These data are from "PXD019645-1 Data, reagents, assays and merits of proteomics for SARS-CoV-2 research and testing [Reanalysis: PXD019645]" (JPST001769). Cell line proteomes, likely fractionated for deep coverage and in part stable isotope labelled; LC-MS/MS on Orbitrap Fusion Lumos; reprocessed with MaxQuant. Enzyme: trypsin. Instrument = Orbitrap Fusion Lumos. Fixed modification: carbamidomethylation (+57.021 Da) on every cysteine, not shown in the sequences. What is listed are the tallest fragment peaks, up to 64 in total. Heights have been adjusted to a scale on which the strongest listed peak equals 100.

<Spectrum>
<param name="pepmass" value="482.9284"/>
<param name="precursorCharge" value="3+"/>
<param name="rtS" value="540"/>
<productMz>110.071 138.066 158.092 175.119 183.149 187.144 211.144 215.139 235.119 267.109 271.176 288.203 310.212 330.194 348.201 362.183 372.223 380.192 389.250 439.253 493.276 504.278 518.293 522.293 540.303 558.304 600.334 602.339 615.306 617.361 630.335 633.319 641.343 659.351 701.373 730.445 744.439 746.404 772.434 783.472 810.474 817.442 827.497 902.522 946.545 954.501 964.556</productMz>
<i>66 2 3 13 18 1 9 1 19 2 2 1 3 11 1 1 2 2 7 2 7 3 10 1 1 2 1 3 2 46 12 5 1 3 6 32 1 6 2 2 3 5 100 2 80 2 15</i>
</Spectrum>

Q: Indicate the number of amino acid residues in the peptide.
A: Length: 12 residues.

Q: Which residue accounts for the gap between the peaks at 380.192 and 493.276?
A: The peaks are 113.084 apart, matching leucine or isoleucine (L/I) with residue mass 113.084.

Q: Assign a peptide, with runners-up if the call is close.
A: HEILHALETLDR
P(correct): 98%

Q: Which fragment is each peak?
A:
| m/z | ion |
|---|---|
| 175.119 | y1 |
| 504.278 | y4 |
| 633.319 | y5 |
| 746.404 | y6 |
| 817.442 | y7 |
| 954.501 | y8 |
| 267.109 | b2 |
| 380.192 | b3 |
| 493.276 | b4 |
| 630.335 | b5 |
| 701.373 | b6 |
| 158.092 | y1-NH3 |
| 615.306 | y5-H2O |
| 362.183 | b3-H2O |
| 602.339 | a5 |
| 110.071 | Imm-H |

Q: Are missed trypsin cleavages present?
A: There are none.

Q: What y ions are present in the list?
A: y1, y4, y5, y6, y7 and y8.